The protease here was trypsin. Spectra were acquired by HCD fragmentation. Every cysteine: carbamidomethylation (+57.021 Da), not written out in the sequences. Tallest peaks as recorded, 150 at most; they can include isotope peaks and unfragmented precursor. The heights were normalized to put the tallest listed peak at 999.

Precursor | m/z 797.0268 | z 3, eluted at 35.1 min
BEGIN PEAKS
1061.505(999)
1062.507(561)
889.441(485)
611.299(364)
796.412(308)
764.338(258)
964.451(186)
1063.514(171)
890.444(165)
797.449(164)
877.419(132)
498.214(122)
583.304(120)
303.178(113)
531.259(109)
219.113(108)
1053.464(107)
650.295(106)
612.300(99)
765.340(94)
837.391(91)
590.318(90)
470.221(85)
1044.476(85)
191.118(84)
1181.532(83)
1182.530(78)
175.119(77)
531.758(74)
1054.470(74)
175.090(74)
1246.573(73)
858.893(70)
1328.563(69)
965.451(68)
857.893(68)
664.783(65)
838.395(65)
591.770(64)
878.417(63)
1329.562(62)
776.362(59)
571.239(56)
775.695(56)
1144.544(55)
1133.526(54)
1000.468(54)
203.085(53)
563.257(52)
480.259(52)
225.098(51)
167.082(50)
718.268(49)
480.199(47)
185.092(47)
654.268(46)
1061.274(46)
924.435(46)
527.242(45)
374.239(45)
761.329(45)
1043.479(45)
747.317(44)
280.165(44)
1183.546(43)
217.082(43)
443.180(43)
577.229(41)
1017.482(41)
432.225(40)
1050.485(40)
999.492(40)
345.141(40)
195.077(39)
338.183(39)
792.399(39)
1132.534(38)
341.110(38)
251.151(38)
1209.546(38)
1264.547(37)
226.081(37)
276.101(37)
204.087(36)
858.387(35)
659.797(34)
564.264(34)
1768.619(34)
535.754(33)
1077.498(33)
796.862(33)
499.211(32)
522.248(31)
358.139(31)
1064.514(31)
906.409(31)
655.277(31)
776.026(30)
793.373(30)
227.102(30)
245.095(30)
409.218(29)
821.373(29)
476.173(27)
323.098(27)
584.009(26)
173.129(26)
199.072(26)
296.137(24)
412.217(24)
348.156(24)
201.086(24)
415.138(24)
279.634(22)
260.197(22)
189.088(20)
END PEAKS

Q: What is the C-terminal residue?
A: Residue: arginine (R).

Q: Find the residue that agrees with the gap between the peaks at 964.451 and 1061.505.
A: A gap of 97.054 fits proline (P), residue mass 97.053.

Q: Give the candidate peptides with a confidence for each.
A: MAASHLPESEQM[Oxidation]PSLNSMEQR (prob. 99%)

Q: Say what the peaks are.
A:
175.12,y1
303.18,y2
432.23,y3
563.26,y4
650.30,y5
764.34,y6
877.42,y7
964.45,y8
1061.51,y9
531.26,y9^2
203.09,b2
498.21,b5
611.30,b6
837.39,b8
924.44,b9
1053.46,b10
527.24,b10^2
1181.53,b11
1328.56,b12
664.78,b12^2
747.32,y6-NH3
1043.48,y9-H2O
1044.48,y9-NH3
522.25,y9-H2O^2
1144.54,y10-CH4SO
659.80,y11-H2O^2
480.20,b5-H2O
906.41,b9-H2O
175.09,a2
470.22,a5
583.30,a6
775.70,p-CH4SO^3
167.08,int(PS-H2O)
185.09,int(PS)
189.09,int(ES-CO)
199.07,int(ES-H2O)
217.08,int(ES)
225.10,int(SH)
227.10,int(PE)
245.10,int(M[Oxidation]P)
251.15,int(HL)
276.10,int(QM[Oxidation])
296.14,int(ASH)
338.18,int(SHL)
345.14,int(SEQ)
409.22,int(ASHL)
412.22,int(PSLN)
443.18,int(PESE)
571.24,int(PESEQ)
718.27,int(PESEQM[Oxidation])
531.76,y9^2 iso1
564.26,y4 iso1
612.30,b6 iso1
765.34,y6 iso1
776.03,p-CH4SO^3 iso1
776.36,p-CH4SO^3 iso2
838.40,b8 iso1
878.42,y7 iso1
965.45,y8 iso1
1054.47,b10 iso1
1062.51,y9 iso1
1063.51,y9 iso2
1064.51,y9 iso3
1182.53,b11 iso1
1329.56,b12 iso1

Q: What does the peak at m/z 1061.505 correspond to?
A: Peak at m/z 1061.505, assigned y9: the last 9 residues (PSLNSMEQR), charge 1+.